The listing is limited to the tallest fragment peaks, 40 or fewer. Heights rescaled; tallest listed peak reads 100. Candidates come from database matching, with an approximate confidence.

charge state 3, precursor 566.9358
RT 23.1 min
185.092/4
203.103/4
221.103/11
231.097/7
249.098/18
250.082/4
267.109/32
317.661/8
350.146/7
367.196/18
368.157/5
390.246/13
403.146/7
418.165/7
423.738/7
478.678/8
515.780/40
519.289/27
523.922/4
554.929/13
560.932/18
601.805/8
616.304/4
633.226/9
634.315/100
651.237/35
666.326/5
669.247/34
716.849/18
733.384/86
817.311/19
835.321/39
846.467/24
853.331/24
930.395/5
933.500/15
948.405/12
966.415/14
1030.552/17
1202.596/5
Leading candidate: EHTEGDPSLVDESKR (0.99)
Modifications: none; Formula: C69H111N21O29; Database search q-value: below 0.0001; From protein: Putative heat shock protein (CTHT_0042100, G0SAF6); Protein's organism: Chaetomium thermophilum; Precursor neutral mass: 1697.786 Da
Fragment ions:
185.092	internal PS
203.103	internal TE-CO
231.097	internal TE
249.098	b2-H2O
267.109	b2
317.661	y5++
350.146	b3-H2O
367.196	y6++
368.157	b3
390.246	y3
403.146	internal TEGD
418.165	b8-H2O++
423.738	y7++
515.780	y9++
519.289	y4
523.922	y14+++
560.932	parent-H2O+++
601.805	y11++
616.304	y5-H2O
634.315	y5
651.237	b6-H2O
666.326	y12++
669.247	b6
716.849	y13++
733.384	y6
835.321	b8-H2O
846.467	y7
853.331	b8
933.500	y8
948.405	b9-H2O
966.415	b9
1030.552	y9
1202.596	y11

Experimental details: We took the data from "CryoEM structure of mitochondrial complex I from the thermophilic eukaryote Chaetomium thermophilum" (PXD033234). Sample organism: Thermochaetoides thermophila. Experimental condition: material: purified mitochondrial complex I. The protease here was trypsin. MS/MS on Orbitrap Fusion Lumos, fragmentation by HCD.